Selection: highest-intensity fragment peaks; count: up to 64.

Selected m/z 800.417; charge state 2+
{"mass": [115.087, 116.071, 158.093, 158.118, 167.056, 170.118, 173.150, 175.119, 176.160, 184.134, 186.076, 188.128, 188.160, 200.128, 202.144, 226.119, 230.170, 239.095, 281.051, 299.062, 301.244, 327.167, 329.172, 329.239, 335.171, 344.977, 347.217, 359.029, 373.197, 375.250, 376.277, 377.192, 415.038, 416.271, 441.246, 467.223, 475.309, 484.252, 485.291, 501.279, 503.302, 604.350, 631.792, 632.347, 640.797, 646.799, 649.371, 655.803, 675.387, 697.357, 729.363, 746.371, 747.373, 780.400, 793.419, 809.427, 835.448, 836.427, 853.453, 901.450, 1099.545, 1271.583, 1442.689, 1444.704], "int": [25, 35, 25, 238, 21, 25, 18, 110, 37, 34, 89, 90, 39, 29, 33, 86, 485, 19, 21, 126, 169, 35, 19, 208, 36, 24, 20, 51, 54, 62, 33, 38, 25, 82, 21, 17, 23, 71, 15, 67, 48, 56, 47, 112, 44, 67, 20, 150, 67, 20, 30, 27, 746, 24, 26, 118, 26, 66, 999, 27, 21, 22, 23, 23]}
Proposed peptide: [+229.1629]-VSSEDPGPTPQTR
Assignment confidence: 0.99
Not ruled out: none close
PTMs: a TMT 6/10/11-plex tag on the N-terminus; Elemental formula: C64[13C]4H111N18[15N]O25; Share of listed intensity explained: 65%; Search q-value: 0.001; Stretches of unproven order: P6-G7, P8-T9, P10-T12
Fragment ions:
  175.119 y1+ +R
  501.279 y4+ +PQT
  853.453 y8+
  1271.583 y12+
  329.239 b1+ +[+229.1629]-V
  416.271 b2+ +S
  503.302 b3+ +S
  632.347 b4+ +E
  747.373 b5+ +D
  901.450 b7+ +PG
  1099.545 b9+ +PT
  158.093 y1-NH3+
  484.252 y4-NH3+
  835.448 y8-H2O+
  836.427 y8-NH3+
  485.291 b3-H2O+
  729.363 b5-H2O+
  301.244 a1+
  475.309 a3+
  604.350 a4+
  226.119 int(PQ)
  327.167 int(TPQ)
  230.170 intact tag

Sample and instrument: Source organism: Mus musculus. Sample details: strain: C57BL/6 background; material: tibialis anterior muscle; health: mixed: healthy and Duchenne muscular dystrophy models; time: 16 weeks of age; multiplexed genotypes: wild type, mdx, mdx52 (3 mice each); fraction: IEF fraction 33. Enzyme used for proteolysis: trypsin. For these measurements the instrument was Q Exactive and fragmentation was done by HCD.